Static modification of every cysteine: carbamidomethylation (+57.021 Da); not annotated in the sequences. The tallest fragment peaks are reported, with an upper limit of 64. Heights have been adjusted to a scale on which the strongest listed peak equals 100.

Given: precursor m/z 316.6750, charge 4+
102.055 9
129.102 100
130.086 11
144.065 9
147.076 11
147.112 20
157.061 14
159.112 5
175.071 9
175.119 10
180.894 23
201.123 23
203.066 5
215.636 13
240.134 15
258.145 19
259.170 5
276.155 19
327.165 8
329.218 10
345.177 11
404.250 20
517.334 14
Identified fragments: y1 +K 147.112; y2 +E 276.155; y3 +K 404.250; y4 +I 517.334; y4^2+ 259.170; b3 +TKD 345.177; y1-18 129.102; y1-17 130.086; y2-18 258.145; b3-18 327.165; immonium E 102.055
Interpretation: TKDLSSDIKEK, probability 99%
Molecular formula: C53H94N14O21
Calculated mass: 1262.6718 Da
Share of listed intensity explained: 62%
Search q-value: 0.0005

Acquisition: The sample analysed here came from Rattus norvegicus. Scent marks, urine or clitoral gland extracts diluted in 25 mM ammonium bicarbonate, in-solution trypsin digestion; nanoLC C18 (50 cm) 3-40% acetonitrile gradient, Q Exactive or Q Exactive HF, DDA top-10 HCD, label-free quantification. Sample details: method: nanoLC-MS/MS, data-dependent acquisition, label-free. The digest was prepared with trypsin.